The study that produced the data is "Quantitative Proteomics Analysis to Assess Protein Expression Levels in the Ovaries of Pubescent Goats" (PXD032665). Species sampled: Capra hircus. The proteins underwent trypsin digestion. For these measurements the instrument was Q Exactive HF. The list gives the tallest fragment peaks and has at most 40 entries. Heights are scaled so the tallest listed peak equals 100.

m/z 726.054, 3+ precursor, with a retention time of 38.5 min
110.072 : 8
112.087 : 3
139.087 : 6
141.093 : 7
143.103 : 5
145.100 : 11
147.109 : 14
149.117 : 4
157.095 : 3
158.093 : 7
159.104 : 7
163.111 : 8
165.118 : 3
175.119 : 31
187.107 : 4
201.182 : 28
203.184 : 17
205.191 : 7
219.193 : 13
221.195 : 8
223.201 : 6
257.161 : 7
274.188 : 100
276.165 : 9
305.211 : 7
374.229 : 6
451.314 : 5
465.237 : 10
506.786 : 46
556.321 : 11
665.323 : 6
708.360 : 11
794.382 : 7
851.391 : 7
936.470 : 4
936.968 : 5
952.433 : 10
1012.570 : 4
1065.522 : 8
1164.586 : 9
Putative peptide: (itraq8)-C(cam)K(itraq8)DVLTGEEFDVR (prob. 99%)
Monoisotopic mass: 2175.1455 Da
Share of listed intensity explained: 58%
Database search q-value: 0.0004
Order taken from the database: K2-D3, E9-D11
Identified fragments:
112.087 → immonium R-NH3
158.093 → y1-NH3
175.119 → y1
257.161 → y2-NH3
274.188 → y2
305.211 → whole tag
465.237 → b1
506.786 → b3^2
556.321 → b4^2
665.323 → y5
794.382 → y6
851.391 → y7
952.433 → y8
1012.570 → b3
1065.522 → y9
1164.586 → y10